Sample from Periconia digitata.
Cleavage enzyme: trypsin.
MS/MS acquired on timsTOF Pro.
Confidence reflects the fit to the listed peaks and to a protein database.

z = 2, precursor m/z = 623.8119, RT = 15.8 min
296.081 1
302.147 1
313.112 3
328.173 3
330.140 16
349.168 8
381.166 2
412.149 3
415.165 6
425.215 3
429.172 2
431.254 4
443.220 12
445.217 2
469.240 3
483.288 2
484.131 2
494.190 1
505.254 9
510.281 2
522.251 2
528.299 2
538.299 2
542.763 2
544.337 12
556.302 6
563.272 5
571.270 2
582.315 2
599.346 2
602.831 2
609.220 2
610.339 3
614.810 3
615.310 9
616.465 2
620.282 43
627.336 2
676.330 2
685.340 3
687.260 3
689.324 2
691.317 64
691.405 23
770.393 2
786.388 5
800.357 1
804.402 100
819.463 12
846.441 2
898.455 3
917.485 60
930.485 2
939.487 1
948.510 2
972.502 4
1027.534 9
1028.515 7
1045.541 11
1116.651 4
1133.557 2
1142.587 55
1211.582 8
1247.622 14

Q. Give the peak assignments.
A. 804.402 y8, 691.317 y7, 917.485 y9, 620.282 y6, 330.140 b3, 443.220 b4, 1045.541 y10, 1027.534 y10-H2O, 505.254 y5, 349.168 y3, 1028.515 y10-NH3, 556.302 b5, 786.388 y8-H2O, 313.112 b3-NH3, 898.455 b9, 614.810 precursor-H2O(2+), 627.336 b6, 599.346 a6

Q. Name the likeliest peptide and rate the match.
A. NSQILAN[Deamidated]GVDSK
P(correct): 99%
Competing matches: none in contention